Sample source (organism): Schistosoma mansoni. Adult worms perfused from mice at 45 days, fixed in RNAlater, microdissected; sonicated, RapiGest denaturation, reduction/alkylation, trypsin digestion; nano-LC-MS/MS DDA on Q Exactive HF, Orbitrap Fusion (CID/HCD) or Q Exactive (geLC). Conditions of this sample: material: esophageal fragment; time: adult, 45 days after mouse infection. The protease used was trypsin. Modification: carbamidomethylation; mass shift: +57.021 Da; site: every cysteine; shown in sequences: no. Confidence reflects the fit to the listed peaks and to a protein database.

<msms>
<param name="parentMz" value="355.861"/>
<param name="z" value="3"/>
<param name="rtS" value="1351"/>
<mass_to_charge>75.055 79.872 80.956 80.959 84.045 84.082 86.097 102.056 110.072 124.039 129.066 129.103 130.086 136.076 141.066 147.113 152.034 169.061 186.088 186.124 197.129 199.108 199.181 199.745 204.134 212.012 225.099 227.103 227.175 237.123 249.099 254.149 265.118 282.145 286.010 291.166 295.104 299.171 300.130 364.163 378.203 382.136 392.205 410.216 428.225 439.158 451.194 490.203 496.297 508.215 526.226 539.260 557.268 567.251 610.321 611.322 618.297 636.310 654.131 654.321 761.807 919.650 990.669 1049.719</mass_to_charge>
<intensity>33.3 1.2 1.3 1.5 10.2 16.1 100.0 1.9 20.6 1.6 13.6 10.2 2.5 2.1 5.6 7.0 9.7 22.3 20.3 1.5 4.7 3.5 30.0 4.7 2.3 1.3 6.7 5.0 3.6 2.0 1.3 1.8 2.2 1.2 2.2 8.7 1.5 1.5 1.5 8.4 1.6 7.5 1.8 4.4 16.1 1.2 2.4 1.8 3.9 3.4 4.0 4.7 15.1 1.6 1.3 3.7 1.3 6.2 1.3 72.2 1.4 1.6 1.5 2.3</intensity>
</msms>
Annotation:
147.113	y1
204.134	y2
291.166	y3
428.225	y4
557.268	y5
654.321	y6
186.088	b2
299.171	b3
129.103	y1-H2O
130.086	y1-NH3
186.124	y2-H2O
410.216	y4-H2O
539.260	y5-H2O
636.310	y6-H2O
169.061	b2-NH3
282.145	b3-NH3
199.108	PE-CO internal
199.181	LI-CO internal
225.099	HS internal
227.103	PE internal
227.175	LI internal
364.163	PEH internal
451.194	PEHS internal
508.215	PEHSG internal
84.045	imm. E-H2O
84.082	imm. K-NH3
86.097	imm. L/I
102.056	imm. E
110.072	imm. H
Rank 1: GQLIPEHSGK
ID confidence: 99%
Runners-up: none
PTMs: none
Formula: C46H76N14O15
Theoretical neutral mass: 1064.5615 Da
Share of listed intensity explained: 76%
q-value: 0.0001
Neutral mass: 1064.561 Da
Stretches of unproven order: G1-Q2